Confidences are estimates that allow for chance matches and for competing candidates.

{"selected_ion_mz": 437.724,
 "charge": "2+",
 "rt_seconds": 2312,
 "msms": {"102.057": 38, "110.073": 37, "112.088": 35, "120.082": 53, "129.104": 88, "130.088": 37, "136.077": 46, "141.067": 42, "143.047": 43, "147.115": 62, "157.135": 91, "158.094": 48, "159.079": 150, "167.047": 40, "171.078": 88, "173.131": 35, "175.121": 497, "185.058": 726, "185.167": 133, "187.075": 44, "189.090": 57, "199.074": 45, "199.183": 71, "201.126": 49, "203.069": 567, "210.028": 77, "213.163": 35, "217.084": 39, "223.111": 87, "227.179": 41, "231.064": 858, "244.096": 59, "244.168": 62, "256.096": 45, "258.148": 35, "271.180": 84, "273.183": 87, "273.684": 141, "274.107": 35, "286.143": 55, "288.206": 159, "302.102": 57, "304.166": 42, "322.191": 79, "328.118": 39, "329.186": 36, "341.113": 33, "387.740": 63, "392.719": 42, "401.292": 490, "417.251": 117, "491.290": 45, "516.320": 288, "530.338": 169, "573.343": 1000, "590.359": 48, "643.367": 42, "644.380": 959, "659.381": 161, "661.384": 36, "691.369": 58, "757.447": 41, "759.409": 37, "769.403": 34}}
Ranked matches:
- DDAGDILR, secure
Chemical formula: C35H59N11O15 | Calculated monoisotopic mass: 873.4192 Da | Bond coverage: 7 of 7 | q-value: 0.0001
Annotated peaks: 175.121 [y1+]; 288.206 [y2+]; 401.292 [y3+]; 516.320 [y4+]; 573.343 [y5+]; 644.380 [y6+]; 759.409 [y7+]; 231.064 [b2+]; 302.102 [b3+]; 158.094 [y1-NH3+]; 271.180 [y2-NH3+]; 341.113 [b4-H2O+]; 203.069 [a2+]; 274.107 [a3+]; 159.079 [internal DA-CO]; 187.075 [internal DA]; 199.183 [internal IL-CO]; 227.179 [internal IL]; 244.096 [internal DAG]; 286.143 [internal GDI]; 112.088 [imm R-NH3]

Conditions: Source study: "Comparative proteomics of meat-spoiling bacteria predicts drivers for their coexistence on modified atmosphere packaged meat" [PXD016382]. Conditions of this sample: material: bacterial cells; medium: meat simulation medium; time: exponential growth phase. The proteins had been digested by trypsin. Note that the data were acquired on Q Exactive HF-X with HCD fragmentation.